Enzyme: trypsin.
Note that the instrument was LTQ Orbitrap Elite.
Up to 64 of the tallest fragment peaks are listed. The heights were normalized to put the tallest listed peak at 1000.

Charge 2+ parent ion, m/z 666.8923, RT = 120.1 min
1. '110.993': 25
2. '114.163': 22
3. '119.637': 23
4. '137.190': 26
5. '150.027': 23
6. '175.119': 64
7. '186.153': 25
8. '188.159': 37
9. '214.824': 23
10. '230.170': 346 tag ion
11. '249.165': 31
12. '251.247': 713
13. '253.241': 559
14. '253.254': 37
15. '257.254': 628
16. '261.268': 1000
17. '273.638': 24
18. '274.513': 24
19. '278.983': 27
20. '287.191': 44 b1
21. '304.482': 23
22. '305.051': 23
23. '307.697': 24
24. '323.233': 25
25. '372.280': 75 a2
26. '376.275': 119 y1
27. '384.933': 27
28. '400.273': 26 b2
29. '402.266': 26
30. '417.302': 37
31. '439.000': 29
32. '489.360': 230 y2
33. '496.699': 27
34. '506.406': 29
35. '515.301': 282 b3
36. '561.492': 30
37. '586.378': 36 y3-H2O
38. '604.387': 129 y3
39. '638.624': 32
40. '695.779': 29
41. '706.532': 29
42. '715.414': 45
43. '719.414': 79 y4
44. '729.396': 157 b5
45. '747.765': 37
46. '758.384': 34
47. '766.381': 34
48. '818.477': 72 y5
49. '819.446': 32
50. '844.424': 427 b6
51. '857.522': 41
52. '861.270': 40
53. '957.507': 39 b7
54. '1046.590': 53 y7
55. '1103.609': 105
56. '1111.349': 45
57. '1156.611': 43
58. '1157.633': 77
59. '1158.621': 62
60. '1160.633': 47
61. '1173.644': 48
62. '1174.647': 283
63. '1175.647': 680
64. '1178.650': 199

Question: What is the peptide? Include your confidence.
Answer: [TMT6plex]-GLDVDDIK[TMT6plex]
Conf.: firm, 99%
Other candidates: -

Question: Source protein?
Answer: RNA helicase (AM593_04295, A0A3L5TU64), residues 452 to 459 (not unique: other genes encoding it, 3).